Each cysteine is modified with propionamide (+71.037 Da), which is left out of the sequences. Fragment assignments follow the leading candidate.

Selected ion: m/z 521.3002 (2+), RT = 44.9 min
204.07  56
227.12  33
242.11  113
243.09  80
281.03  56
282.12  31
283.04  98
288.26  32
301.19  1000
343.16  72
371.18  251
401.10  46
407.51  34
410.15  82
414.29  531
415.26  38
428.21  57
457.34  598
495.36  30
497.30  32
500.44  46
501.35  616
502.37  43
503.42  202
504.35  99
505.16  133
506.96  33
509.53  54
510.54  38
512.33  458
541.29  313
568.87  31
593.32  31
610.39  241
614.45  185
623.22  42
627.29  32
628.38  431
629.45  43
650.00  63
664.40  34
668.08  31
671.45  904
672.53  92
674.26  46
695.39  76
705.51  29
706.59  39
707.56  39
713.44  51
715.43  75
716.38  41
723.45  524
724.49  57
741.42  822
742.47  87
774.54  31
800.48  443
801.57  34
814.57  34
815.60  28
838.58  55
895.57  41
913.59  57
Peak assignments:
204.07	y2
242.11	b3
301.19	y3
343.16	a4
371.18	b4
410.15	b5-H2O
414.29	y4
415.26	y4 isotope
428.21	b5
457.34	y9++
501.35	y5
502.37	y5 isotope
512.33	precursor-H2O++
541.29	b6
610.39	b7-H2O
614.45	y6
628.38	b7
629.45	b7 isotope
671.45	y7
672.53	y7 isotope
713.44	a8
723.45	b8-H2O
724.49	b8-H2O isotope
741.42	b8
742.47	b8 isotope
800.48	y8
801.57	y8 isotope
838.58	b9
913.59	y9
Leading candidate: GALEGLSLPGK
Conf.: confident
PTMs: none
Elemental formula: C46H80N12O15
Monoisotopic mass: 1040.5866 Da
Precursor mass error: -0.7 ppm
Share of listed intensity explained: 82%
Backbone bonds with an ion: 8 of 10
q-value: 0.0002
Order taken from the database: G1-A2, G10-K11

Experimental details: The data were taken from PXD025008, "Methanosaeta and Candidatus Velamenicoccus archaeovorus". Experimental condition: run type: fraction series; organism: Methanosaeta and Candidatus Velamenicoccus archaeovorus (enrichment culture); material: cells; medium: methanogenic medium with limonene as carbon source; extract: 10 000 S pellet (10kS cells); fraction: gel slice 02. Digestion of the proteins employed trypsin. Spectra from LTQ Orbitrap Velos, fragmentation method CID. MS2 resolution: low (0.5 m/z tolerance).